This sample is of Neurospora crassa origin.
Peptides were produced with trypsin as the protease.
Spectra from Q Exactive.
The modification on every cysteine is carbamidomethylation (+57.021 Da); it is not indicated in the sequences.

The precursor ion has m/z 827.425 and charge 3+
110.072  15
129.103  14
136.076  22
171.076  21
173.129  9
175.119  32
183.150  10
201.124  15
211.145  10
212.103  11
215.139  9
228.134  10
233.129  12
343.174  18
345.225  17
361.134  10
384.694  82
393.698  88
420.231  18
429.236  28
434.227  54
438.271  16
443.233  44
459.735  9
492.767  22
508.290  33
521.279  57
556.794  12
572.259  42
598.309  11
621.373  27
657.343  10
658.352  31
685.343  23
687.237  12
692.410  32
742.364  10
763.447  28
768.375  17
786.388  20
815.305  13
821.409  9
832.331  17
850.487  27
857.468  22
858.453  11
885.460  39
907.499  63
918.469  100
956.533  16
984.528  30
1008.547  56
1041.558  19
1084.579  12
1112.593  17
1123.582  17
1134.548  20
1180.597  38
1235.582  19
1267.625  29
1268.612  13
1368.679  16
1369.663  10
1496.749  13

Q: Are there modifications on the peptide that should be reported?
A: None to report.

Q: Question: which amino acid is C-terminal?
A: R, that is, arginine.

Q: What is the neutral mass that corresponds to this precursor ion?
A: 2479.253 Da, which is the difference m/z − 1.00728 multiplied by 3.

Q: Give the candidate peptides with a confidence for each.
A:
  DRYHLTVVGATSGDTGSAAIYGLR (confident)

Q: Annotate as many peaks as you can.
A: 175.12 -> y1 +R, 345.23 -> y3 +GL, 508.29 -> y4 +Y, 621.37 -> y5 +I, 692.41 -> y6 +A, 763.45 -> y7 +A, 850.49 -> y8 +S, 907.50 -> y9 +G, 1008.55 -> y10 +T, 1123.58 -> y11 +D, 1180.60 -> y12 +G, 1267.63 -> y13 +S, 1368.68 -> y14 +T, 1496.75 -> y16 +GA, 572.26 -> b4, 685.34 -> b5 +L, 343.17 -> b5 2+, 786.39 -> b6 +T, 393.70 -> b6 2+, 885.46 -> b7 +V, 443.23 -> b7 2+, 984.53 -> b8 +V, 492.77 -> b8 2+, 1041.56 -> b9 +G, 521.28 -> b9 2+, 1112.59 -> b10 +A, 556.79 -> b10 2+, 768.38 -> b6-H2O, 384.69 -> b6-H2O 2+, 434.23 -> b7-H2O 2+, 598.31 -> b11-H2O 2+, 657.34 -> a5, 857.47 -> a7, 956.53 -> a8, 173.13 -> TV-CO internal, 201.12 -> TV internal, 215.14 -> LT internal, 228.13 -> VGA internal, 361.13 -> TSGD internal, 110.07 -> imm. H, 136.08 -> imm. Y

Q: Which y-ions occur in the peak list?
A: y1, y3, y4, y5, y6, y7, y8, y9, y10, y11, y12, y13, y14 and y16.

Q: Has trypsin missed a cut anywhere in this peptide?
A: 1, C-terminal to R2.